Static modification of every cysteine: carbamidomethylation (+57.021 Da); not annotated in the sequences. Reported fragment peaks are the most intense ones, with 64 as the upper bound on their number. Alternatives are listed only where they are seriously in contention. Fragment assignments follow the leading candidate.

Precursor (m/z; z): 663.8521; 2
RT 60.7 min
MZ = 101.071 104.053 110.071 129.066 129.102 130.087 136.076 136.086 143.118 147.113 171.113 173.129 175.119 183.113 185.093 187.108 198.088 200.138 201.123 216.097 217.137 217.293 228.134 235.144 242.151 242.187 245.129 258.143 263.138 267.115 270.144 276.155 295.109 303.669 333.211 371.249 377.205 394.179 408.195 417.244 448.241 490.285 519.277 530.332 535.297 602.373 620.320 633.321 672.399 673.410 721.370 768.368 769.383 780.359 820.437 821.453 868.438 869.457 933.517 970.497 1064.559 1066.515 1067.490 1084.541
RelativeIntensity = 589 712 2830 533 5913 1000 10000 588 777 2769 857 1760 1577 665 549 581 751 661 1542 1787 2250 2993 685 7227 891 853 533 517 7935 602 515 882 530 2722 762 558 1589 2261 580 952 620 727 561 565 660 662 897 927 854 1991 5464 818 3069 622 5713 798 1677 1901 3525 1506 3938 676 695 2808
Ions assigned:
104.05	immonium M
129.10	y1-H2O
130.09	y1-NH3
136.08	immonium Y
147.11	y1
173.13	internal VT-CO
183.11	internal VT-H2O
187.11	internal SV
201.12	internal VT
235.14	a2
245.13	b2-H2O
263.14	b2
267.12	internal YM-CO
295.11	internal YM
333.21	y3
394.18	b3
408.20	internal YML
448.24	y4
519.28	y5
620.32	y6
721.37	y7
820.44	y8
933.52	y9
1064.56	y10
Best hit: VYMLVTTADSVK
Est. probability: 0.99
Next best: n/a
Chemical formula: C59H99N13O19S
Mass error: -0.3 ppm
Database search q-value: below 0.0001
Precursor neutral mass: 1325.690 Da
Order not fixed by the main ion series: V1-Y2, S10-V11

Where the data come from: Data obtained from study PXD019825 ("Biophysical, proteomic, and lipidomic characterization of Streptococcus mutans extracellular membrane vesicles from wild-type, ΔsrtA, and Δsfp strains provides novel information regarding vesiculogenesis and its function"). The origin of the sample is Streptococcus mutans serotype C. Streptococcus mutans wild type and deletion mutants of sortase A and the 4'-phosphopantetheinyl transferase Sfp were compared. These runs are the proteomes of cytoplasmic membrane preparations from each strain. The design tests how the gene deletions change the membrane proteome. For digestion, trypsin was used. Instrument: Q Exactive HF.